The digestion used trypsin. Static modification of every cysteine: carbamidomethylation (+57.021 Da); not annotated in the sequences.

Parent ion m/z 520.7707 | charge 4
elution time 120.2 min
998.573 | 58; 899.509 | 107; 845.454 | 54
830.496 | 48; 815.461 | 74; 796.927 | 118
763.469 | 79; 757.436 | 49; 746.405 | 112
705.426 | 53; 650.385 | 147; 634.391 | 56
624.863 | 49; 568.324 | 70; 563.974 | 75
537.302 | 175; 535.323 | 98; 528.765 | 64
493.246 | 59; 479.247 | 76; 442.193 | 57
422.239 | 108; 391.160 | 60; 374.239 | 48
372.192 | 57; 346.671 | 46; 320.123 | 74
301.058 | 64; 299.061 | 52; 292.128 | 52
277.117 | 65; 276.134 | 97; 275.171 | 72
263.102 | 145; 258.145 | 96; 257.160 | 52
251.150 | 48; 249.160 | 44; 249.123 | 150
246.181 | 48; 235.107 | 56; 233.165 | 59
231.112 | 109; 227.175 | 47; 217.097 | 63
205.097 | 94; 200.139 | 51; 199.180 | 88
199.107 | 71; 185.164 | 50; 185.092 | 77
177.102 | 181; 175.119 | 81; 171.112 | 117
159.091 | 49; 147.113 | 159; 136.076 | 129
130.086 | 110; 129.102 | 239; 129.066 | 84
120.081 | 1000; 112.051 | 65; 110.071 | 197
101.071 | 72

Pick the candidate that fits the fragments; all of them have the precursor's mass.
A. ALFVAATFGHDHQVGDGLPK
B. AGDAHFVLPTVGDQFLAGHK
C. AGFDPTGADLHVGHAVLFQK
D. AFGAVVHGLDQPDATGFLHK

C
For the b and y ions, the match counts are 1 for A, 2 for B, 17 for C and 2 for D.

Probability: 99%
What each peak is: [(101.071, "a2"), (110.071, "Imm-H"), (120.081, "Imm-F"), (129.066, "b2"), (129.102, "y1-H2O"), (130.086, "y1-NH3"), (147.113, "y1"), (171.112, "internal-AV"), (177.102, "internal-GF-CO"), (199.107, "internal-PT"), (205.097, "internal-GF"), (235.107, "internal-FD-CO"), (251.150, "internal-LH"), (257.160, "y2-H2O"), (258.145, "y2-NH3"), (263.102, "internal-FD"), (275.171, "y2"), (276.134, "b3"), (320.123, "internal-GFD"), (391.160, "b4"), (422.239, "y3"), (442.193, "internal-PTGAD"), (535.323, "y4"), (563.974, "y16+++"), (568.324, "y10++"), (624.863, "y11++"), (634.391, "y5"), (705.426, "y6"), (746.405, "y14++"), (796.927, "y15++"), (845.454, "y16++"), (899.509, "y8"), (998.573, "y9")]